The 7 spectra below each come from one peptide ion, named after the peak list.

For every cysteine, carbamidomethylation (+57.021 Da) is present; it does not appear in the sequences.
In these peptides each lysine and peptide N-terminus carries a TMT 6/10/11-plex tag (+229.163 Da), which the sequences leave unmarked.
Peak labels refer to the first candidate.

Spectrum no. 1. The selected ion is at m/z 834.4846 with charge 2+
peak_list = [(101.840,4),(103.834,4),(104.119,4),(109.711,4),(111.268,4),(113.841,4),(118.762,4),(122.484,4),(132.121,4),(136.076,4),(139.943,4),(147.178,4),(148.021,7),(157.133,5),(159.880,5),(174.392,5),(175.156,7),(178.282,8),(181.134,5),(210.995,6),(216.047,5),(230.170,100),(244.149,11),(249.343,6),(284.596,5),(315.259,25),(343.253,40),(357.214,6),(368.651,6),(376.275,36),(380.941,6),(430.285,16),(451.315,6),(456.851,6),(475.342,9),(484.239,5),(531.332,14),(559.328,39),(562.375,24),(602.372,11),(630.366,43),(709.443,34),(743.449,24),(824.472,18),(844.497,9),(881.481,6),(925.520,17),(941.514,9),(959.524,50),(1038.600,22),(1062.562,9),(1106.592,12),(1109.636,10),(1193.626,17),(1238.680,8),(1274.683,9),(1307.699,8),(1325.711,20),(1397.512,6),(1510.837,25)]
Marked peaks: intact tag at 230.170; a1 at 315.259; b1 at 343.253; y1 at 376.275; b2 at 430.285; y2 at 475.342; a3 at 531.332; b3 at 559.328; y3 at 562.375; a4 at 602.372; b4 at 630.366; y4 at 709.443; b5 at 743.449; y5 at 824.472; b6 at 844.497; y6 at 925.520; b7-H2O at 941.514; b7 at 959.524; y7 at 1038.600; b8 at 1106.592; y8 at 1109.636; b9 at 1193.626; y9 at 1238.680; b10-H2O at 1274.683; y10-H2O at 1307.699; y10 at 1325.711
Proposed peptide: LSEALTDFSVK
Conf.: almost certain, 99%
Monoisotopic mass: 1666.9547 Da | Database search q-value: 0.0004 | Taxon: Mus musculus

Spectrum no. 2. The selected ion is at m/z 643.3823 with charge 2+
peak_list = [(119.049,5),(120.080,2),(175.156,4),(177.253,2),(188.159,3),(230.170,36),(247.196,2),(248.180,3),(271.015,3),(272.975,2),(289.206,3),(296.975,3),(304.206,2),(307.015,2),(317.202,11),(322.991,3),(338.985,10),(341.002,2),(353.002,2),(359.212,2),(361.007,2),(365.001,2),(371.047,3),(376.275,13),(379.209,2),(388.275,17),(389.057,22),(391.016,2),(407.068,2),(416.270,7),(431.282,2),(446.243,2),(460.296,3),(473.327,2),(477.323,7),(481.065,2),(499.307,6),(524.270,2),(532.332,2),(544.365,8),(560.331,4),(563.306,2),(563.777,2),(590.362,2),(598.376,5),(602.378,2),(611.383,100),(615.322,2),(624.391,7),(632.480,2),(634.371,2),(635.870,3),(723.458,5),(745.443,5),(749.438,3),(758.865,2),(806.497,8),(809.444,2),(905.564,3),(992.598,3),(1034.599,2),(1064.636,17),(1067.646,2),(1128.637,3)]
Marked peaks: Imm-F at 120.080; intact tag at 230.170; a1 at 289.206; b1 at 317.202; y1 at 376.275; a2 at 388.275; b2 at 416.270; y2-NH3 at 460.296; y2 at 477.323; b3-CH4SO at 499.307; b3 at 563.306; b4-CH4SO at 598.376; precursor-CH4SO(2+) at 611.383; y3 at 624.391; precursor-H2O(2+) at 634.371; y4 at 723.458; b5-CH4SO at 745.443; y5-CH4SO at 806.497; b5 at 809.444; y6-CH4SO at 905.564
Proposed peptide: SVM[+15.9949]VFTK
Conf.: almost certain, 99%
Monoisotopic mass: 1284.7517 Da | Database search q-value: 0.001 | Taxon: Mus musculus

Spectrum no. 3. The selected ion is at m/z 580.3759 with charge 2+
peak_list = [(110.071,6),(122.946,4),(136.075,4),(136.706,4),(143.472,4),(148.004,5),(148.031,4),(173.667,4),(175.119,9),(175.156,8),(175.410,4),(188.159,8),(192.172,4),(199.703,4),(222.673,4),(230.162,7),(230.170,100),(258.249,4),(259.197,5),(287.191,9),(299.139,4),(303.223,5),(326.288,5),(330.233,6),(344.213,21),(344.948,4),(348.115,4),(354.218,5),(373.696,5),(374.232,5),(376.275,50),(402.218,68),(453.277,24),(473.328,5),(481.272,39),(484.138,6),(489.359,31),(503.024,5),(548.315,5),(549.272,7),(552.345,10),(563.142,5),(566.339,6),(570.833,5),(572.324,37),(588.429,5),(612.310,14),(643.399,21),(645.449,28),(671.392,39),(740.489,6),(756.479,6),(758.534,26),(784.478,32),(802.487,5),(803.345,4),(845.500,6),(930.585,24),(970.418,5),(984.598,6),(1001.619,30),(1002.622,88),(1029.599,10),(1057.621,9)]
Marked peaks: intact tag at 230.170; a1 at 259.197; b1 at 287.191; y1 at 376.275; b2 at 402.218; y2 at 489.359; b4 at 572.324; y3 at 588.429; a5 at 643.399; y4 at 645.449; b5 at 671.392; a6 at 756.479; y5 at 758.534; b6 at 784.478
Proposed peptide: GDLGVLK
Conf.: almost certain, 98%
Monoisotopic mass: 1158.7378 Da | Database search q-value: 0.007

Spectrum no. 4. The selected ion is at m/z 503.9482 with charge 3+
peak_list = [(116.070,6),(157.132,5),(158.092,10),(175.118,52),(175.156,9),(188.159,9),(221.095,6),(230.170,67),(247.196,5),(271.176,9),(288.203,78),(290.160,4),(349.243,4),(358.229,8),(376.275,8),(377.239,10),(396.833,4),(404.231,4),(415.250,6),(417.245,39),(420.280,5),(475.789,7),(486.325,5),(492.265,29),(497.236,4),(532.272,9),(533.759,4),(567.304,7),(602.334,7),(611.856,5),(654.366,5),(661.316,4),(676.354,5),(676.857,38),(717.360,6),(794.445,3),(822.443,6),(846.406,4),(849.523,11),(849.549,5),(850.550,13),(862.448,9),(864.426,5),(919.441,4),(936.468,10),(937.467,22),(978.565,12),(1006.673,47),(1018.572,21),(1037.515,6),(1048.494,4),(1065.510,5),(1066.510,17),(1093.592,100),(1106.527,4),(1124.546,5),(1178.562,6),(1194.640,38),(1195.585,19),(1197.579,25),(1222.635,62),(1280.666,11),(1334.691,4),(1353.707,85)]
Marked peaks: y1-NH3 at 158.092; y1 at 175.118; intact tag at 230.170; y2-NH3 at 271.176; y2 at 288.203; a1 at 349.243; b1 at 377.239; y3 at 417.245; b2 at 492.265; y4 at 532.272; y7(2+) at 567.304; int(DKE) at 602.334; y5 at 661.316; int(DKED) at 717.360; b3 at 849.523; b4 at 978.565; y6 at 1018.572; b5 at 1093.592; a6 at 1194.640; b6 at 1222.635
Proposed peptide: FDKEDEIR
Conf.: almost certain, 99%
Monoisotopic mass: 1508.8241 Da | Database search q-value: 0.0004 | Taxon: Mus musculus

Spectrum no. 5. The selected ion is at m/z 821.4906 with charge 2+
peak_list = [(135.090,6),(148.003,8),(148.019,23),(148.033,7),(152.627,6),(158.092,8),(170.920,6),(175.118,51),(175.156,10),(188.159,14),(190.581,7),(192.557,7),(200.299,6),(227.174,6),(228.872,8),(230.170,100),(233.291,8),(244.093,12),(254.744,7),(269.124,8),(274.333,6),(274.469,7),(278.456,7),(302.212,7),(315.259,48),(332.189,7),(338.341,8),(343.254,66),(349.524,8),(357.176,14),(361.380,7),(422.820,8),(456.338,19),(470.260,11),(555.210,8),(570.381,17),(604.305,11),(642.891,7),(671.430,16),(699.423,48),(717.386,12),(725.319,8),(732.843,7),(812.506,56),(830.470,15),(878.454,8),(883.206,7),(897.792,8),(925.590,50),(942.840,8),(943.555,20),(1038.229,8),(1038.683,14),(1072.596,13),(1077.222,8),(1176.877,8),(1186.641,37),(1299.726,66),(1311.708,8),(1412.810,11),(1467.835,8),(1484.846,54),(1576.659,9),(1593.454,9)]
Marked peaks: y1-NH3 at 158.092; y1 at 175.118; int(LI) at 227.174; intact tag at 230.170; int(NE) at 244.093; a1 at 315.259; b1 at 343.254; int(INE) at 357.176; b2 at 456.338; int(INEL) at 470.260; b3 at 570.381; y5 at 604.305; a4 at 671.430; b4 at 699.423; y6 at 717.386; b5 at 812.506; y7 at 830.470; b6 at 925.590; y8 at 943.555; b7 at 1038.683; y9 at 1072.596; y10 at 1186.641; y11 at 1299.726
Proposed peptide: IINELILTAQER
Conf.: almost certain, 99%
Monoisotopic mass: 1640.9664 Da | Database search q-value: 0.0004 | Taxon: Mus musculus

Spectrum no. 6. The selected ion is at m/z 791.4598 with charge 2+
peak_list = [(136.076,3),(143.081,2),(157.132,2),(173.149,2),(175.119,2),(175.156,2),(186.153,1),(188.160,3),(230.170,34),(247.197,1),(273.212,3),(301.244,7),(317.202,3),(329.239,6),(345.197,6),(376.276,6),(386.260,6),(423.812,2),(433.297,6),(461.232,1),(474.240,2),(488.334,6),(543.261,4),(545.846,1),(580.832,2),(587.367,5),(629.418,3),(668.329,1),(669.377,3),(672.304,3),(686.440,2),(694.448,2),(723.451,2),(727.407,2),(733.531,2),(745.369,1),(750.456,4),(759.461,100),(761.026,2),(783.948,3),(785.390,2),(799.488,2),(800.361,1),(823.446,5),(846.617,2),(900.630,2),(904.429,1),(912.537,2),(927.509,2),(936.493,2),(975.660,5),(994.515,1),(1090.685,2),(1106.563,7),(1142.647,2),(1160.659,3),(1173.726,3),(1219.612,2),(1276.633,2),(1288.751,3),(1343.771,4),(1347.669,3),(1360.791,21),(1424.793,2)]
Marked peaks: intact tag at 230.170; a1 at 317.202; b1 at 345.197; y1 at 376.276; y4(2+) at 488.334; b3-CH4SO at 543.261; y5(2+) at 545.846; b4-CH4SO at 672.304; y2 at 733.531; precursor-CH4SO(2+) at 759.461; b5-CH4SO at 785.390; y3 at 846.617; y4 at 975.660; y5 at 1090.685; b6-CH4SO at 1142.647; y6-CH4SO at 1173.726
Proposed peptide: DM[+15.9949]DELKK
Conf.: highly likely, 90%
Monoisotopic mass: 1580.9052 Da | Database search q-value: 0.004 | Taxon: Mus musculus

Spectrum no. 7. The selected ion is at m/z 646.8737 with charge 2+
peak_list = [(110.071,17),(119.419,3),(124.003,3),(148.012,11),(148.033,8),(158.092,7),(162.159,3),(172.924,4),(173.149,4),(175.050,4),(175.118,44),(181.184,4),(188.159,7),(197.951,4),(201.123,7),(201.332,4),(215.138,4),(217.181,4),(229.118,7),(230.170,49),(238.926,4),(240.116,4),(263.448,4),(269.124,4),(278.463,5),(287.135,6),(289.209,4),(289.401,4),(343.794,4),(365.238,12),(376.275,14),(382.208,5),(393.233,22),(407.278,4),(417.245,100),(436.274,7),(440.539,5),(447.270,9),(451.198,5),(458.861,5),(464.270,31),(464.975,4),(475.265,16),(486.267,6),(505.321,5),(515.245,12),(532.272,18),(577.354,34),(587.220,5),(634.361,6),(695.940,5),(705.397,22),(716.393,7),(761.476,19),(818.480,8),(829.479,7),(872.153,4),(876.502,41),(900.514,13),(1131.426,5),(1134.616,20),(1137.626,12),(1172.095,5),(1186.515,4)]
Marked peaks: y1-NH3 at 158.092; y1 at 175.118; int(SI) at 201.123; int(LD) at 229.118; intact tag at 230.170; y3 at 417.245; a2 at 436.274; b2 at 464.270; y4-NH3 at 515.245; y4 at 532.272; b3 at 577.354; y6 at 716.393; b5 at 761.476; y7 at 829.479; b6 at 876.502
Proposed peptide: FSIALDELR
Conf.: highly likely, 90%
Monoisotopic mass: 1291.7339 Da | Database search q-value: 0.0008

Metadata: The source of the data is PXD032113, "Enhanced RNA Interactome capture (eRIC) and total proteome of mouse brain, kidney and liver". The specimen is from Mus musculus. Organ cryosections UV-crosslinked (254 nm) or not, lysed, poly(A) RNPs captured on LNA2.T beads and RNase-eluted; SP3 digestion, TMT10plex labelling, high-pH fractionation; nano-LC C18 on Orbitrap Fusion Lumos, positive DDA. Digest: trypsin. Instrument: Orbitrap Fusion Lumos.